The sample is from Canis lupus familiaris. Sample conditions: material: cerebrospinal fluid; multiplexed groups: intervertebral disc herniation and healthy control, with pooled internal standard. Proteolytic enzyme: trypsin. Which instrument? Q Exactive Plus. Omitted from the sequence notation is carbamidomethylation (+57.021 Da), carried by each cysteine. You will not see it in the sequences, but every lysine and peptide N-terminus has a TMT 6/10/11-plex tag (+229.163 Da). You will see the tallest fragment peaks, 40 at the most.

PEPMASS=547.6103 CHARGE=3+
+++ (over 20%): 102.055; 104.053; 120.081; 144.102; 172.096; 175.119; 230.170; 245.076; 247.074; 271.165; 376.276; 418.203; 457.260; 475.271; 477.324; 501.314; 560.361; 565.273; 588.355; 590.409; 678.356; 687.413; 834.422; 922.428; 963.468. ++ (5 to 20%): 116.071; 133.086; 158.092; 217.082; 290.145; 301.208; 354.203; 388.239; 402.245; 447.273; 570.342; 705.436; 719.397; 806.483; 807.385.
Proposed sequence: ASSIMDELFQDR
Assignment confidence: 99%
Modifications: only the fixed ones; Theoretical neutral mass: 1639.8079 Da; Share of listed intensity explained: 72%; Bonds covered: 11 of 11; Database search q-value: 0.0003; Source protein: Clusterin (CLU, P25473); Taxon: Canis lupus; Stretches of unproven order: none
Ion assignments: 102.055 [immonium E], 104.053 [immonium M], 120.081 [immonium F], 158.092 [y1-NH3], 175.119 [y1], 217.082 [internal DE-CO], 230.170 [intact tag], 245.076 [internal DE], 247.074 [internal MD], 290.145 [y2], 301.208 [b1], 388.239 [b2], 418.203 [y3], 447.273 [a3], 457.260 [b3-H2O], 475.271 [b3], 560.361 [a4], 565.273 [y4], 570.342 [b4-H2O], 588.355 [b4], 678.356 [y5], 719.397 [b5], 834.422 [b6], 922.428 [y7], 963.468 [b7]